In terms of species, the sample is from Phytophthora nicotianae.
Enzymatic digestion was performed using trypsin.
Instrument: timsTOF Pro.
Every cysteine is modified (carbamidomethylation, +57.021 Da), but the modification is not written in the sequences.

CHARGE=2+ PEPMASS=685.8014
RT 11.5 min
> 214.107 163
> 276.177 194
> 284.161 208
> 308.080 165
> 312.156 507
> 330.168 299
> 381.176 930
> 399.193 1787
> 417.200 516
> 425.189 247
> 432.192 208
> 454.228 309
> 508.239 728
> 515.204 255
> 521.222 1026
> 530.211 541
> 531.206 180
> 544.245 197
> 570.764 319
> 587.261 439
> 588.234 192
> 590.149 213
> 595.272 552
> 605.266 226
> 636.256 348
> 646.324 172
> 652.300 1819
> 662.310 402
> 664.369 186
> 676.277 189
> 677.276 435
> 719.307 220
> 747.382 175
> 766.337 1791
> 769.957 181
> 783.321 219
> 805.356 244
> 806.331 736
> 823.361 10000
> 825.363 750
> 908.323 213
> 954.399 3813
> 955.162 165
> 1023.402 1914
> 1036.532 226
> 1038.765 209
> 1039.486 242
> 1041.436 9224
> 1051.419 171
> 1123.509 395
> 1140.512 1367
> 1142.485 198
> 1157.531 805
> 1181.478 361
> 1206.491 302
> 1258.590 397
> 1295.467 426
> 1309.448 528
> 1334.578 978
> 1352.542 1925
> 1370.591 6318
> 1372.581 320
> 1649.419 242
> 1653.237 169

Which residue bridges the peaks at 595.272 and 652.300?
Observed 57.028, residue mass 57.021, matched to glycine (G).

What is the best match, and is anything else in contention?
ETVSMGNGSTMEK, confident

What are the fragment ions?
823.361 [y8] | 1041.436 [y10] | 1370.591 [precursor] | 954.399 [y9] | 652.300 [y6] | 766.337 [y7] | 399.193 [b4-H2O] | 1140.512 [y11] | 521.222 [y10(2+)] | 806.331 [y8-NH3] | 508.239 [y4] | 595.272 [y5] | 417.200 [b4] | 312.156 [b3-H2O] | 587.261 [b6-H2O] | 677.276 [precursor-NH3(2+)] | 570.764 [y11(2+)] | 1206.491 [b12-H2O] | 330.168 [b3] | 805.356 [y8-H2O] | 605.266 [b6] | 719.307 [b7]

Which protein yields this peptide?
Cation-transporting P-type ATPase N-terminal domain-containing protein (L916_05273, W2JFA5), residues 464 to 476 (shared; other genes: 2).

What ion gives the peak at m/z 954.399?
It is y9 at m/z 954.399: the last 9 residues (MGNGSTMEK), charge 1+.